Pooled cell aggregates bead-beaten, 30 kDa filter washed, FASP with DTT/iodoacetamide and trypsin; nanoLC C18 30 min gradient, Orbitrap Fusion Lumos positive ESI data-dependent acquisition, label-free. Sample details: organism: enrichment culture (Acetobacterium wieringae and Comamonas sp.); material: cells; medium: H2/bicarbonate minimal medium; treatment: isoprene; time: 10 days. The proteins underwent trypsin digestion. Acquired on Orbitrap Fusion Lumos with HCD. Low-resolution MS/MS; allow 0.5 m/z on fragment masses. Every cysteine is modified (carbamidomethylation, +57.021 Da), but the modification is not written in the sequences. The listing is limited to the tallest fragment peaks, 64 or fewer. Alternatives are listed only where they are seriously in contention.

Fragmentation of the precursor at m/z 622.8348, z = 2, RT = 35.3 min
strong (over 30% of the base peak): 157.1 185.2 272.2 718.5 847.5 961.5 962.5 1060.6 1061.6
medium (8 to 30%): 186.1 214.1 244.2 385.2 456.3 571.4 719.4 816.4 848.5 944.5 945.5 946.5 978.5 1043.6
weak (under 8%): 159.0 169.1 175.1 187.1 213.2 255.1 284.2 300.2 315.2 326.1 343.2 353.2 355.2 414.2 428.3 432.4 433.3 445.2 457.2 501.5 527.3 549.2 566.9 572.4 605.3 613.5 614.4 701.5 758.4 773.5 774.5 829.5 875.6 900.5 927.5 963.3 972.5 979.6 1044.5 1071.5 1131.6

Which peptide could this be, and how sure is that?
AIVNEFDALPR
Match probability: 0.99

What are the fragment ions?
* 961.5 = y8
* 1060.6 = y9
* 718.5 = y6
* 157.1 = a2 or y1-H2O
* 185.2 = b2
* 847.5 = y7
* 962.5 = y8 iso1
* 1061.6 = y9 iso1
* 272.2 = y2
* 456.3 = y4
* 571.4 = y5
* 945.5 = a9
* 719.4 = y6 iso1
* 848.5 = y7 iso1
* 944.5 = y8-NH3
* 1043.6 = y9-NH3
* 385.2 = y3
* 572.4 = y5 iso1
* 284.2 = b3
* 457.2 = y4 iso1
* 255.1 = y2-NH3
* 1044.5 = y9-NH3 iso1
* 527.3 = b5
* 829.5 = y7-H2O
* 175.1 = y1

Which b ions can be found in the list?
b2, b3 and b5.